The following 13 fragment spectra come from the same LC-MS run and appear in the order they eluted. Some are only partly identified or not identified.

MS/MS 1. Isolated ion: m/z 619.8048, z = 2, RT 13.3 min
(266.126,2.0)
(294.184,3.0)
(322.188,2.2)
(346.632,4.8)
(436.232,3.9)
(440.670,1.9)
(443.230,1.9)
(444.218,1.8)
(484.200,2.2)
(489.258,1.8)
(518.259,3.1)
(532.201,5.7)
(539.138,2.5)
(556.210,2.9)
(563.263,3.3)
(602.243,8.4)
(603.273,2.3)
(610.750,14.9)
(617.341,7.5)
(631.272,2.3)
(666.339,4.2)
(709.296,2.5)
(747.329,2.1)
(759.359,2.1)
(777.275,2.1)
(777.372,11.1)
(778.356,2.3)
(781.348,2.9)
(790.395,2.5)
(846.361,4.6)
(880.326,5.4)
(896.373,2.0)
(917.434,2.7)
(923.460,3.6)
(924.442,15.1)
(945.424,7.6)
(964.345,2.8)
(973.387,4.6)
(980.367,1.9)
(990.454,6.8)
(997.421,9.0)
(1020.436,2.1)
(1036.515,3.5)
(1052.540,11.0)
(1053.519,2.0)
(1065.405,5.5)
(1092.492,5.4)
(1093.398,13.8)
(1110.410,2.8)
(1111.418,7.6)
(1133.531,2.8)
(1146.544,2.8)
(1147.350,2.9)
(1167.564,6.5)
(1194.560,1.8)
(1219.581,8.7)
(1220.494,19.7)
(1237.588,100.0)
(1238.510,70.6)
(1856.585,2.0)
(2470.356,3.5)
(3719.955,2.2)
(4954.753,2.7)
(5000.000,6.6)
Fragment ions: 294.184 y2; 617.341 y5; 777.372 y6; 924.442 y7; 1052.540 y8; 1167.564 y9; 709.296 b6; 846.361 b7; 945.424 b8; 1092.492 b9; 759.359 y6-H2O; 518.259 y8-NH3^2; 444.218 b4-H2O; 917.434 a8
Shortlist: {"ADKFC[Carbamidomethyl]SHVFK": "99%"}
Theoretical neutral mass: 1237.5914 Da
Bond coverage: 9 of 9

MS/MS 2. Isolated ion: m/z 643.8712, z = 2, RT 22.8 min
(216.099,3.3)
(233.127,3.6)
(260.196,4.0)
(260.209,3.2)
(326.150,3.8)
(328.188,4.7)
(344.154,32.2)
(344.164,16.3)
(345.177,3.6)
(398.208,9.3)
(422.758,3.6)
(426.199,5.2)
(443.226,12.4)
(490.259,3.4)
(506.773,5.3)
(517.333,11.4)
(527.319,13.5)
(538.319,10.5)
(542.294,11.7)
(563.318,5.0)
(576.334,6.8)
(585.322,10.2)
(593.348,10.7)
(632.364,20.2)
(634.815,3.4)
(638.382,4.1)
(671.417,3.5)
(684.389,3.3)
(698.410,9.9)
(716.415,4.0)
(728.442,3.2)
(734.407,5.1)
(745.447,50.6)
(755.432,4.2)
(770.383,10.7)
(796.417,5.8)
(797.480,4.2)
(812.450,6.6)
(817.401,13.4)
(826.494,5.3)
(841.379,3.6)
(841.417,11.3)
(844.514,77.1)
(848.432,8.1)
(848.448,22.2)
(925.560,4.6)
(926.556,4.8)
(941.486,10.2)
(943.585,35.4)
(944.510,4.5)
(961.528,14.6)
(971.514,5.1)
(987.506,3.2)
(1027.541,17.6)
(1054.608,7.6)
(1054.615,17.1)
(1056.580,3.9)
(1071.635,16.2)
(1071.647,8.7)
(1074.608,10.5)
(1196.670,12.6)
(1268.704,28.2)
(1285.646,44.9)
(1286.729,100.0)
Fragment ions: 260.196 y2; 517.333 y4; 632.364 y5; 745.447 y6; 844.514 y7; 422.758 y7^2; 943.585 y8; 1071.635 y9; 593.348 y10^2; 216.099 b2; 344.154 b3; 443.226 b4; 542.294 b5; 1027.541 b9; 826.494 y7-H2O; 925.560 y8-H2O; 926.556 y8-NH3; 1054.615 y9-NH3; 527.319 y9-H2O^2; 326.150 b3-H2O; 426.199 b4-NH3; 1286.729 precursor; 328.188 internal VID
Shortlist: {"TNQVVIDKELK": "99%"}
Theoretical neutral mass: 1285.7242 Da
Bond coverage: 8 of 10

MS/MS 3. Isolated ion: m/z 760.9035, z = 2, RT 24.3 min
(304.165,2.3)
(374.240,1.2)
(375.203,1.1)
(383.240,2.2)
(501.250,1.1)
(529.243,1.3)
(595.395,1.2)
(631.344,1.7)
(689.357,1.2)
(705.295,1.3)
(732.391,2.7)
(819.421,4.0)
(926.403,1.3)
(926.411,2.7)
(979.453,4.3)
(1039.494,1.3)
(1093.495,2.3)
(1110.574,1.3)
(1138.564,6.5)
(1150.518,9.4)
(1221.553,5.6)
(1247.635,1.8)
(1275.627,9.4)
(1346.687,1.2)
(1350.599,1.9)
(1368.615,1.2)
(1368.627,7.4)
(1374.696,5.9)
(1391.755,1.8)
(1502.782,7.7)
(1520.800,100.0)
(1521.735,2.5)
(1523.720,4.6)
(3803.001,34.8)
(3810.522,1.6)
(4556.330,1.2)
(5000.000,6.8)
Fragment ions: 383.240 y3; 595.395 y5; 1391.755 y12; 926.411 b8; 1039.494 b9; 1138.564 b10; 1275.627 b11; 1374.696 b12; 1110.574 a10; 1247.635 a11; 1520.800 precursor
Shortlist: {"ERHPGSFDIVHVK": "90%"}
Theoretical neutral mass: 1519.7896 Da
Bond coverage: 6 of 12

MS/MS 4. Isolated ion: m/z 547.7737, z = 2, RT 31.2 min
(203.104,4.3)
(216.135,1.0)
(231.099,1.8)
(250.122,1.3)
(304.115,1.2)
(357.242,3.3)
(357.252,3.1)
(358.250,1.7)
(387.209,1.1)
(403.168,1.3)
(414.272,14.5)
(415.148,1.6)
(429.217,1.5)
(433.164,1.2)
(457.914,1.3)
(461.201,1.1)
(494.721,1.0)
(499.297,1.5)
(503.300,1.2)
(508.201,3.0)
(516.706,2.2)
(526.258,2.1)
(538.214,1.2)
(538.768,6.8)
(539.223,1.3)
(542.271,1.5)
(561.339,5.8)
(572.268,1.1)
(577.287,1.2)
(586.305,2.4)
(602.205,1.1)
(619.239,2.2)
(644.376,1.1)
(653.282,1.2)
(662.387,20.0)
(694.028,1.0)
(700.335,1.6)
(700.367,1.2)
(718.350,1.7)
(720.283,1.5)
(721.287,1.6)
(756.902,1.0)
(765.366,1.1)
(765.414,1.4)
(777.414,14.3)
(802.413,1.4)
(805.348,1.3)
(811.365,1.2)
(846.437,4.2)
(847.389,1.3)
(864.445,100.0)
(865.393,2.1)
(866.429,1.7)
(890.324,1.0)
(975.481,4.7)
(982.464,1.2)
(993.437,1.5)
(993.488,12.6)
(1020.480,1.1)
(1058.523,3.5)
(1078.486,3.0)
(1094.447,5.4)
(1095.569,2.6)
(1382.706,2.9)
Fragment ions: 357.252 y3; 414.272 y4; 561.339 y5; 662.387 y6; 777.414 y7; 864.445 y8; 993.488 y9; 231.099 b2; 644.376 y6-H2O; 846.437 y8-H2O; 975.481 y9-H2O; 415.148 b4-H2O; 720.283 b7-H2O; 203.104 a2; 538.768 precursor-H2O^2; 304.115 internal SDT
Shortlist: {"TESDTFGPIK": "99%"}
Theoretical neutral mass: 1093.5292 Da
Bond coverage: 7 of 9

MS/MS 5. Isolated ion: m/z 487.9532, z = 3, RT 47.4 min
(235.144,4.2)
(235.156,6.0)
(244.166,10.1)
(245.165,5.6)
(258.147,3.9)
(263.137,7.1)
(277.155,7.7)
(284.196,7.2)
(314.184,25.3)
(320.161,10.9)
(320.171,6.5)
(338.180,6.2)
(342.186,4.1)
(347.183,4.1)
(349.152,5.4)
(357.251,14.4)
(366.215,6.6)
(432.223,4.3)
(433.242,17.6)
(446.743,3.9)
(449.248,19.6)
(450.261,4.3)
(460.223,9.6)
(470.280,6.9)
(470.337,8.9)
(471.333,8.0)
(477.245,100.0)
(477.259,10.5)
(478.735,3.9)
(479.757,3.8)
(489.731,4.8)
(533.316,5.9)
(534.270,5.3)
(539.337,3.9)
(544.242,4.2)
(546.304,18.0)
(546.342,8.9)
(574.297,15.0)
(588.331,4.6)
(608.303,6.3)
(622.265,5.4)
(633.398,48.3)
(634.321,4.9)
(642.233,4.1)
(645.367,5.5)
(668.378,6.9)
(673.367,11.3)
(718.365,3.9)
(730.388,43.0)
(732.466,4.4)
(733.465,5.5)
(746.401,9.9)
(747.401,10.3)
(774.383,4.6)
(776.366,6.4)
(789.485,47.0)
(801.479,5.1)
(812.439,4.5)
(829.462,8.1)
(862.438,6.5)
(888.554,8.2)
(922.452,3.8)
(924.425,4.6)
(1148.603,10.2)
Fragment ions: 244.166 y2; 357.251 y3; 470.337 y4; 633.398 y5; 732.466 y6; 789.485 y7; 888.554 y8; 314.184 b3; 477.245 b4; 574.297 b5; 673.367 b6; 730.388 b7; 829.462 b8; 460.223 b4-NH3; 812.439 b8-NH3; 449.248 a4; 546.304 a5; 277.155 internal YI; 320.161 internal GVY; 349.152 internal GQY; 433.242 internal GVYI
Shortlist: {"KGQYPVGVYILPK": "99%"}
Theoretical neutral mass: 1460.8391 Da
Bond coverage: 9 of 12

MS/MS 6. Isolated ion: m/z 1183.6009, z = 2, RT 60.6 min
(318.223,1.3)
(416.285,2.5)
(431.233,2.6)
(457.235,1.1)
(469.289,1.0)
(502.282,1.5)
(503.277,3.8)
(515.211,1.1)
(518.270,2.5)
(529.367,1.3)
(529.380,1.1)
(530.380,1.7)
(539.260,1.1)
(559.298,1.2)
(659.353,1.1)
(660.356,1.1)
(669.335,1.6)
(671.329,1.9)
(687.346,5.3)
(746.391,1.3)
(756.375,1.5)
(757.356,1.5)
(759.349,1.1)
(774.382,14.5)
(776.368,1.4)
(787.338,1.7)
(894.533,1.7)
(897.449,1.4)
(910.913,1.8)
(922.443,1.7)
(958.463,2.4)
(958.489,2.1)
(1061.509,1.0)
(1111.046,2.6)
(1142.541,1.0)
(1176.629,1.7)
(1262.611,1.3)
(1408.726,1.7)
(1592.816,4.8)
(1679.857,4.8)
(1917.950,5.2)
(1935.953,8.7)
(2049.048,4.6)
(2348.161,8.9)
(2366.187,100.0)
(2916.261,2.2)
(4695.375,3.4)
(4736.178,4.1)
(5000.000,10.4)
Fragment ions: 416.285 y4; 529.367 y5; 894.533 y8; 1408.726 y13; 1592.816 y15; 1679.857 y16; 1935.953 y19; 2049.048 y20; 431.233 b4; 559.298 b6; 687.346 b7; 774.382 b8; 958.463 b10; 1142.541 b12; 1917.950 y19-H2O; 669.335 b7-H2O; 756.375 b8-H2O; 757.356 b8-NH3; 659.353 a7; 2366.187 precursor; 515.211 internal PSSNE
Shortlist: {"MSVIAGQSPSPSSNETTYIVAVK": "90%"}
Theoretical neutral mass: 2365.1835 Da
Bond coverage: 10 of 22

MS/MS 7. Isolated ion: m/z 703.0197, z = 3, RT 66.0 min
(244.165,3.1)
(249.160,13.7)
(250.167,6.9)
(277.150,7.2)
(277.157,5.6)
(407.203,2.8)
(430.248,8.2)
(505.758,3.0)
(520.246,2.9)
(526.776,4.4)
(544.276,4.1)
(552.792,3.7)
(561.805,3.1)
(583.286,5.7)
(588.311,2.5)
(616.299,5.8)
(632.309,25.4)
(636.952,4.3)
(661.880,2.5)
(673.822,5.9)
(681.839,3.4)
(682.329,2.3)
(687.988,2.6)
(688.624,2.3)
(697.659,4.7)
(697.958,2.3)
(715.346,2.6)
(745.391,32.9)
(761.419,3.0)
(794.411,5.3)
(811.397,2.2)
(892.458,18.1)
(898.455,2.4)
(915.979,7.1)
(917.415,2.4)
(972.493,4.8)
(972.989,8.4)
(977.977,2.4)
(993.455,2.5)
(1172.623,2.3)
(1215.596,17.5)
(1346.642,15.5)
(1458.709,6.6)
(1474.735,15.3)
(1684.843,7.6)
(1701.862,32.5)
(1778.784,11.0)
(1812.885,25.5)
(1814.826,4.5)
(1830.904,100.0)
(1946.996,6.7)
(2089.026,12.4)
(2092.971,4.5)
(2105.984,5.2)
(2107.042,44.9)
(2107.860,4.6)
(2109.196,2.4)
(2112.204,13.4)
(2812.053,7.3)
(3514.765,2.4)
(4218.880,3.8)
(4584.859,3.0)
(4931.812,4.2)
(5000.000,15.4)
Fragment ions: 244.165 y2; 430.248 y3; 632.309 y5; 745.391 y6; 892.458 y7; 1346.642 y11; 673.822 y11^2; 1474.735 y12; 794.411 y13^2; 1701.862 y14; 1830.904 y15; 972.493 y16^2; 277.157 b2; 520.246 b4; 761.419 b6; 544.276 b9^2; 1215.596 b10; 681.839 b11^2; 1684.843 y14-NH3; 1812.885 y15-H2O; 616.299 b5-NH3; 1458.709 b12-NH3; 249.160 a2; 2107.042 precursor; 715.346 internal PDNQFI; 972.989 y16^2 13C
Shortlist: {"YIENLKPDNQFISDWPK": "99%"}
Theoretical neutral mass: 2106.0422 Da
Bond coverage: 12 of 16

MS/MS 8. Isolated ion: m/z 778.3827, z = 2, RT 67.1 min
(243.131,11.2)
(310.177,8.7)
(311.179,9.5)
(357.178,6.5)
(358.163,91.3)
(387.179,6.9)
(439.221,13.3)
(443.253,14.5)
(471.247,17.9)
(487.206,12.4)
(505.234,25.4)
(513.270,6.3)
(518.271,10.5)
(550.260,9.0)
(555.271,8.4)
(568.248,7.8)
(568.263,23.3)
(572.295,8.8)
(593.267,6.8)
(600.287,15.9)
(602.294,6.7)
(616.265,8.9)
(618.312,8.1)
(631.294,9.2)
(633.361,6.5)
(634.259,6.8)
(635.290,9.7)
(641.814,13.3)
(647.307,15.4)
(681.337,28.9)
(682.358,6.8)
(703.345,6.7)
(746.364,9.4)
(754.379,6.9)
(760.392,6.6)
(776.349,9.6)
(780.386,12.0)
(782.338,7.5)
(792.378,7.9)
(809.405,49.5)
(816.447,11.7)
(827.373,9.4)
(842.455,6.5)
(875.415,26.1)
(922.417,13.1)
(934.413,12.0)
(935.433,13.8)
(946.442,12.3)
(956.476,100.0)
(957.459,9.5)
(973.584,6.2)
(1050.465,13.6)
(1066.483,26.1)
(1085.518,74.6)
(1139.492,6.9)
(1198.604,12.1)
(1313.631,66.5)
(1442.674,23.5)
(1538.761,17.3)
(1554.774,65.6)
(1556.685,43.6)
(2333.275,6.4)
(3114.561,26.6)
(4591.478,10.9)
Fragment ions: 310.177 y2; 439.221 y3; 568.263 y4; 809.405 y6; 956.476 y7; 1085.518 y8; 1198.604 y9; 1313.631 y10; 1442.674 y11; 243.131 b2; 358.163 b3; 471.247 b4; 600.287 b5; 875.415 b7; 792.378 y6-NH3; 443.253 a4; 572.295 a5; 487.206 internal EDLE; 505.234 internal DLEF
Shortlist: {"IEDLEFQLEEYK": "99%"}
Theoretical neutral mass: 1554.7454 Da
Bond coverage: 10 of 11

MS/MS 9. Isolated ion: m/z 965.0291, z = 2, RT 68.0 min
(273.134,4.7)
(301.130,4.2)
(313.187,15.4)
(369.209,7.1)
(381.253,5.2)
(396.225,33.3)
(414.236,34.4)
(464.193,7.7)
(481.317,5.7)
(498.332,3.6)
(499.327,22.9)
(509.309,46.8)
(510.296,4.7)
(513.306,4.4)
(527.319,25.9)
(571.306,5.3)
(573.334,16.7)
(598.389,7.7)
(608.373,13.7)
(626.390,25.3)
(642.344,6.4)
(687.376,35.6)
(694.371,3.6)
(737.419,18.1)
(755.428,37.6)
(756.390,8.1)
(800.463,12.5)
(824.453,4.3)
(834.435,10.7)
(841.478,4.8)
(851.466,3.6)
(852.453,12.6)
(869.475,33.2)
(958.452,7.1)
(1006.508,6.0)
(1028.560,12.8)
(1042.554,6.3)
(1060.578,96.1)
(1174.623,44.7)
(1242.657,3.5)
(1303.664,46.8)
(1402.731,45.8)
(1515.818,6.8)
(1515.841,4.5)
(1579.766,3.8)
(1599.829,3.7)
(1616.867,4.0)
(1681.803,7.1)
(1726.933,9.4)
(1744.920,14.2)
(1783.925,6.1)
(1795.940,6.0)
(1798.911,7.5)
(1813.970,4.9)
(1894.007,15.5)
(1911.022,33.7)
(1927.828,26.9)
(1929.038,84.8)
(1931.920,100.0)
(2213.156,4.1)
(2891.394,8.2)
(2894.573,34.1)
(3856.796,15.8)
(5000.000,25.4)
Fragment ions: 573.334 y5; 687.376 y6; 800.463 y7; 1060.578 y9; 1174.623 y10; 1303.664 y11; 1402.731 y12; 1515.818 y13; 1616.867 y14; 1744.920 y15; 313.187 b3; 414.236 b4; 527.319 b5; 626.390 b6; 755.428 b7; 869.475 b8; 1599.829 y14-NH3; 396.225 b4-H2O; 509.309 b5-H2O; 510.296 b5-NH3; 608.373 b6-H2O; 737.419 b7-H2O; 851.466 b8-H2O; 852.453 b8-NH3; 499.327 a5; 598.389 a6; 841.478 a8; 1929.038 precursor
Shortlist: {"LAQTIVENPYLNGEVIR": "99%"}
Theoretical neutral mass: 1928.0367 Da
Bond coverage: 10 of 16

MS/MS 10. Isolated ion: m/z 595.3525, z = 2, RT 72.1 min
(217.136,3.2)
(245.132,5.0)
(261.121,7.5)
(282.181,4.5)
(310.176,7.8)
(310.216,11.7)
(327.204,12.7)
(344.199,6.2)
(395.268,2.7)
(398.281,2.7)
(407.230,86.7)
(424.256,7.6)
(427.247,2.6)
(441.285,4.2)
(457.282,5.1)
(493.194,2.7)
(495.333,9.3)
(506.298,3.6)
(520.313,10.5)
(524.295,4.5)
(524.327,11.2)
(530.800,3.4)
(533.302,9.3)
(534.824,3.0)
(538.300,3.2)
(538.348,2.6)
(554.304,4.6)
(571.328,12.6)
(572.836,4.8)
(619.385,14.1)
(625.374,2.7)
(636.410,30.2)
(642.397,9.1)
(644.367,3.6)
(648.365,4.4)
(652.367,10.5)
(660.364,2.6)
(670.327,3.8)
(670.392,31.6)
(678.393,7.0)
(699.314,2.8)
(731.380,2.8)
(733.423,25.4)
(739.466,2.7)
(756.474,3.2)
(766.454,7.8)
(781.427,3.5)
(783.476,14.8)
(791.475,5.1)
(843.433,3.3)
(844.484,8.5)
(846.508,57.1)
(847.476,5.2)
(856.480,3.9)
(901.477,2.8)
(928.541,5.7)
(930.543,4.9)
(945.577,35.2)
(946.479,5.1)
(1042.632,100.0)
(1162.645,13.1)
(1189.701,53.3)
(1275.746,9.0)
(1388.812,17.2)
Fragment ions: 310.176 y2; 407.230 y3; 520.313 y4; 619.385 y5; 733.423 y6; 846.508 y7; 945.577 y8; 1042.632 y9; 245.132 b2; 344.199 b3; 457.282 b4; 571.328 b5; 670.392 b6; 783.476 b7; 928.541 y8-NH3; 554.304 b5-NH3; 766.454 b7-NH3; 217.136 a2; 642.397 a6; 1189.701 precursor; 327.204 internal VLN; 424.256 internal PVLN; 636.410 internal PVLNVL
Shortlist: {"FPVLNVLPYK": "65%", "FPVLNVIPYK": "35%"}

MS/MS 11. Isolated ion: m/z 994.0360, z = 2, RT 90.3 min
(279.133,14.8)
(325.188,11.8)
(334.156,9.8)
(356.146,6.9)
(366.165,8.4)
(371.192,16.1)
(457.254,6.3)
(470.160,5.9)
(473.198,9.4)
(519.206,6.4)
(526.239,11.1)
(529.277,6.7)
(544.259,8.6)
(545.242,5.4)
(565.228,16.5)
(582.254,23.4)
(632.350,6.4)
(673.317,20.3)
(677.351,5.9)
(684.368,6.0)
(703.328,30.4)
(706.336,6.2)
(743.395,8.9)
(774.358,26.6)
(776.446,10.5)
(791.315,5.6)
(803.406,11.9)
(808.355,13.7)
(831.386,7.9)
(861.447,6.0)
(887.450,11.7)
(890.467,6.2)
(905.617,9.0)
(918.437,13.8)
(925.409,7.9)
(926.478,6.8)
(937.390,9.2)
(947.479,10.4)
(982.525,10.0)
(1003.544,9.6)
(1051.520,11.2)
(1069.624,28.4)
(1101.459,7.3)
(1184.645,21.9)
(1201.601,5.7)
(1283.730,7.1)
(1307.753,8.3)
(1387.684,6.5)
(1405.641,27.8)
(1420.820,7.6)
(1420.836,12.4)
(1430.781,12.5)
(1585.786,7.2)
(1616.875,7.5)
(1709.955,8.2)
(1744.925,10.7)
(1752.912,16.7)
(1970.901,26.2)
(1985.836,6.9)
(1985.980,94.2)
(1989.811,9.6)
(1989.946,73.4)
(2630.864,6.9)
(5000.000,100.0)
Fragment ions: 1069.624 y10; 1184.645 y11; 1283.730 y12; 1430.781 y13; 1616.875 y14; 1744.925 y15; 371.192 b3; 803.406 b6; 918.437 b7
Shortlist: {"LEQWFVDPVAQEVISVK": "90%"}
Theoretical neutral mass: 1986.0462 Da
Bond coverage: 6 of 16

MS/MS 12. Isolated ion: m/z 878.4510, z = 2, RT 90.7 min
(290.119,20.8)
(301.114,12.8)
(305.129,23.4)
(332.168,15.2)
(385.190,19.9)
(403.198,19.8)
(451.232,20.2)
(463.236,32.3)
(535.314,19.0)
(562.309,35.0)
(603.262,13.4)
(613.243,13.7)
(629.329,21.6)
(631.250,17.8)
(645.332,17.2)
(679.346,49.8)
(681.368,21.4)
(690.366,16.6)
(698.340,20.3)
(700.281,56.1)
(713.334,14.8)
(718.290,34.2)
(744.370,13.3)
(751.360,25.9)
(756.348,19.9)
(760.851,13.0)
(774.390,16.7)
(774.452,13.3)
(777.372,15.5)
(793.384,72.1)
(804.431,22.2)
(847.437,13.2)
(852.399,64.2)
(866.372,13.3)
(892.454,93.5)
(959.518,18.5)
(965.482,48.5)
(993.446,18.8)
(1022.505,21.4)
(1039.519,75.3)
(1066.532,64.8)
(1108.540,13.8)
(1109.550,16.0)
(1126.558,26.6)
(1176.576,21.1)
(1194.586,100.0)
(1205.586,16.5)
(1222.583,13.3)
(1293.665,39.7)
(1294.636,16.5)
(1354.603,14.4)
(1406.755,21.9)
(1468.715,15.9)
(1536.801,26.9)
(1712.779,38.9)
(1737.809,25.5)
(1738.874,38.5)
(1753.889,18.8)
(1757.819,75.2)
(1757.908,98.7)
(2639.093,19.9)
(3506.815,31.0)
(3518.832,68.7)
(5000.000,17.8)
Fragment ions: 751.360 y5; 852.399 y6; 965.482 y7; 1066.532 y8; 1194.586 y9; 1293.665 y10; 1406.755 y11; 463.236 b3; 562.309 b4; 690.366 b5; 1176.576 y9-H2O; 774.390 b6-NH3
Shortlist: {"WYLVQTLTNFEWR": "99%"}
Theoretical neutral mass: 1754.8780 Da
Bond coverage: 7 of 12

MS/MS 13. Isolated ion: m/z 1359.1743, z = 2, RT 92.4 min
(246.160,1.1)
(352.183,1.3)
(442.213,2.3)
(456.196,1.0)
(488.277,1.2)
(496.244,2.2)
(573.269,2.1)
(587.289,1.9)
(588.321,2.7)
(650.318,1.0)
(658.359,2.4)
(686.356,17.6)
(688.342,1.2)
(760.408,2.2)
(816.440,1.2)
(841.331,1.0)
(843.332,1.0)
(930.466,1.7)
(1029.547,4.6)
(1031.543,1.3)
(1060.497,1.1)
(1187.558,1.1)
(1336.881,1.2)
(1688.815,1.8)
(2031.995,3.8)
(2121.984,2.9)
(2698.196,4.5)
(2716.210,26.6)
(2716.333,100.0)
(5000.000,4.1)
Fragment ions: 246.160 y2; 488.277 y4; 1688.815 y15; 2031.995 y18; 587.289 b6; 686.356 b7; 930.466 b9; 1029.547 b10; 1060.497 y9-H2O; 658.359 a7
Shortlist: {"IGAMDVVPFVPVQNATMADC[Carbamidomethyl]IEIAR": "90%"}
Theoretical neutral mass: 2716.3387 Da
Bond coverage: 6 of 24

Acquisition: Source species: Adineta vaga. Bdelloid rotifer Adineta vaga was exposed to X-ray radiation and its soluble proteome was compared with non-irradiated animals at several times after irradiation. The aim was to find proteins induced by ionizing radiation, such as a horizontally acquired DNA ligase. Sample conditions: material: whole animal soluble protein extract. Proteolysis was carried out with trypsin. What were the spectra measured on? timsTOF Pro.